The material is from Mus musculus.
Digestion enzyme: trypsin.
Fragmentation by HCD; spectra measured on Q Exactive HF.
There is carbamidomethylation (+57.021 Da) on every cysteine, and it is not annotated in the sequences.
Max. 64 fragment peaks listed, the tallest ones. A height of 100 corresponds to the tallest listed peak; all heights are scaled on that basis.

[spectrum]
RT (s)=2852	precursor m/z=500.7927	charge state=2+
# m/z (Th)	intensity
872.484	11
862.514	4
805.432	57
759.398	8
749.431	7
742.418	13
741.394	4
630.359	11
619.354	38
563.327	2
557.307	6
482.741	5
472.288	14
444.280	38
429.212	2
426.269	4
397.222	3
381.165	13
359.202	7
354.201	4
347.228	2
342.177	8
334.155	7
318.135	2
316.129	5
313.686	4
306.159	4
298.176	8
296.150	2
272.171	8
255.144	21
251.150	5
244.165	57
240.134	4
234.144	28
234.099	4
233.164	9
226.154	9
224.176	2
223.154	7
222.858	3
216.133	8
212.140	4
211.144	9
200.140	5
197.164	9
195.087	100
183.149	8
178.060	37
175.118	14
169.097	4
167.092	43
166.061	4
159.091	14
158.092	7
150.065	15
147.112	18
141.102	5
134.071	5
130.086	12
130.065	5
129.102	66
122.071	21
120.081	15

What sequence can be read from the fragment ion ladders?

Since the precursor at m/z 500.7927 has charge 2+, its neutral mass is 999.571 Da.

Start at 19.018 (water plus a proton) and follow the y series from the C-terminus:
y1 147.112: +128.094 = K
y2 234.144: +87.032 = S
y3 347.228: +113.084 = L/I
y4 444.280: +97.052 = P
y5 630.359: +186.079 = W
y6 759.398: +129.039 = E
y7 872.484: +113.086 = L/I
Between the last y ion and the whole peptide (MH+): 128.09 = K

Peptide: KLEWPLSK | calculated mass: 999.575 Da. These steps cannot tell L from I.

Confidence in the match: confident, 99%
Labelled peaks:
129.10,y1-H2O
444.28,y4
234.14,y2
147.11,y1
159.09,immonium W
130.09,y1-NH3
630.36,y5
872.48,y7
759.40,y6
216.13,y2-H2O
298.18,PLS internal
749.43,b6-H2O
557.31,b4
354.20,b3-NH3
426.27,y4-H2O
741.39,y6-H2O
397.22,WPL internal
347.23,y3
224.18,b2-H2O
429.21,LEW internal